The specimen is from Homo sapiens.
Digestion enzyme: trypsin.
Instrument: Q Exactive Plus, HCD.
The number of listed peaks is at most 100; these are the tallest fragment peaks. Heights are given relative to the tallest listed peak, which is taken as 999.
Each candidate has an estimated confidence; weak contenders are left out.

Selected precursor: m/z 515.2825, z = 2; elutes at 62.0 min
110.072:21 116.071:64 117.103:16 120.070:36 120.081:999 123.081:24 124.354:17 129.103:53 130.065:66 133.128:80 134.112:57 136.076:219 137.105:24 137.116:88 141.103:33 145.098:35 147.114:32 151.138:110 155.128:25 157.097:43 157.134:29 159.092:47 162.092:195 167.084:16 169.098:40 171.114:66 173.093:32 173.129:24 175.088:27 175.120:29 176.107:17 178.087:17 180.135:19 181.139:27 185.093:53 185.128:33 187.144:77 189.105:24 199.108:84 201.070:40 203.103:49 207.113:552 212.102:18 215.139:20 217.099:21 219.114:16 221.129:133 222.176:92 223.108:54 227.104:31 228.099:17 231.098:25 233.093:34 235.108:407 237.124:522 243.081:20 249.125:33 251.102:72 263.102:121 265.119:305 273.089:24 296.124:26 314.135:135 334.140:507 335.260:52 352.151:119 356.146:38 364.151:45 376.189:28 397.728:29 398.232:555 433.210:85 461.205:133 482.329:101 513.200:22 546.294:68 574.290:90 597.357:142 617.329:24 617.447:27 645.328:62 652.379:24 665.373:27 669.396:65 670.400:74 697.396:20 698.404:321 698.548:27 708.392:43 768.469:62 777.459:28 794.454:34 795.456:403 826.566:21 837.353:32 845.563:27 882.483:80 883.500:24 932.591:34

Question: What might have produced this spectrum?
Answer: FSPTDFLAK(+4) (very strong, 99%)

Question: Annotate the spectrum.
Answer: y1 +K(+4) at 151.138, y2 +A at 222.176, y3 +L at 335.260, y4 +F at 482.329, y5 +D at 597.357, y6 +T at 698.404, y7 +P at 795.456, y7++ at 398.232, y8 +S at 882.483, b2 +FS at 235.108, b4 +PT at 433.210, y1-H2O at 133.128, y1-NH3 at 134.112, b2-H2O at 217.099, a2 at 207.113, internal SP-CO at 157.097, internal LA-CO at 157.134, internal SP-H2O at 167.084, internal PT-CO at 171.114, internal SP at 185.093, internal LA at 185.128, internal PT at 199.108, internal DF at 263.102, internal PTD-H2O at 296.124, internal PTD at 314.135, internal TDF at 364.151, internal DFL at 376.189, internal PTDF at 461.205, internal PTDFL at 574.290, internal PTDFLA at 645.328, Imm-F at 120.081